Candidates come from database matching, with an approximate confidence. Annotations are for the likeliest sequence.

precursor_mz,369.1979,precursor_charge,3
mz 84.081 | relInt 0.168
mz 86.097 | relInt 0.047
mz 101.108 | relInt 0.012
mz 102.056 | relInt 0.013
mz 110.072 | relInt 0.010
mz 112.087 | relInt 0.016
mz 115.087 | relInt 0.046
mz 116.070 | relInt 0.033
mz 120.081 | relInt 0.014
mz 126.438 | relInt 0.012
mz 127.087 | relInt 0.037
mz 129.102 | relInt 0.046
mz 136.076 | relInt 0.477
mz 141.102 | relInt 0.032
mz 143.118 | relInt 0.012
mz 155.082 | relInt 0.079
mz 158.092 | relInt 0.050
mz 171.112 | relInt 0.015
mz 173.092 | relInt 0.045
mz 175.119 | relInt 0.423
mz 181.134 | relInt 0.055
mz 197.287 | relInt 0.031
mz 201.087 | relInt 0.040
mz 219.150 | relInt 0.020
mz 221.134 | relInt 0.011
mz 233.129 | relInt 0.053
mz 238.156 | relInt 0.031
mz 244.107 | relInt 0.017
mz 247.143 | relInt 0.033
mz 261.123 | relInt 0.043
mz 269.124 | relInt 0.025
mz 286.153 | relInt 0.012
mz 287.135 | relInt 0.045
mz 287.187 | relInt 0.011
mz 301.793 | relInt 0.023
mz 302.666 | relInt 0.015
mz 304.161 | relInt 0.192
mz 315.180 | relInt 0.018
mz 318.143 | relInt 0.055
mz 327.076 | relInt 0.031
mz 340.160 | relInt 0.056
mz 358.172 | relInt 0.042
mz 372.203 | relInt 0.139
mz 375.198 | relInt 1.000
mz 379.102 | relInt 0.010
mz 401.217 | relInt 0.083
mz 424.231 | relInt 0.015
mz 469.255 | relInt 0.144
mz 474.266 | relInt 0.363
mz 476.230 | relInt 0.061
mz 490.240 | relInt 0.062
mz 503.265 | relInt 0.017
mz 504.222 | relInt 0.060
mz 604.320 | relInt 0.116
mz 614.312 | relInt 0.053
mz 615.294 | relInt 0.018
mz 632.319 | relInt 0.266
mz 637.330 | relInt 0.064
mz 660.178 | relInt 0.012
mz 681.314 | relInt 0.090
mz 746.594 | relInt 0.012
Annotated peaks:
  175.119 y1 +R
  304.161 y2 +E
  375.198 y3 +A
  474.266 y4 +V
  637.330 y5 +Y
  315.180 b2 +KW
  158.092 b2²⁺
  372.203 b3 +G
  469.255 b4 +P
  632.319 b5 +Y
  286.153 y2-H2O
  287.135 y2-NH3
  358.172 y3-NH3
  614.312 b5-H2O
  615.294 b5-NH3
  101.108 a1
  287.187 a2
  604.320 a5
  127.087 internal GP-CO
  143.118 internal VA-CO
  155.082 internal GP
  171.112 internal VA
  173.092 internal AE-CO
  201.087 internal AE
  233.129 internal PY-CO
  244.107 internal WG
  261.123 internal PY
  318.143 internal GPY
  504.222 internal WGPY
  84.081 K-NH3 immonium
  102.056 E immonium
  112.087 R-NH3 immonium
  136.076 Y immonium
Putative peptide: KWGPYVAER
Confidence in the match: near certain
Close rivals: none
Modifications: none
Theoretical neutral mass: 1104.5716 Da
Error: +0.2 ppm
Bonds covered: 7 of 8
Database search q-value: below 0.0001
Neutral mass: 1104.572 Da
Stretches of unproven order: K1-W2

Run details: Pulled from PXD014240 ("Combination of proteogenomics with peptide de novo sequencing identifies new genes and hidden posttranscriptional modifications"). organism=Sordaria macrospora. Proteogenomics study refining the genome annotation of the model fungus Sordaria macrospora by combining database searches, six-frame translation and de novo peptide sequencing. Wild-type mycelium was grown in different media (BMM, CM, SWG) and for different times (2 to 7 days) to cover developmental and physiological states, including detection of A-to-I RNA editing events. The sample: strain: R19027 (wild type); genotype: wild type; genome: PRJNA391581; material: mycelium; time: 7 days; medium: BMM liquid medium; method: trypsin digestion, pH 8. Cleaved with trypsin.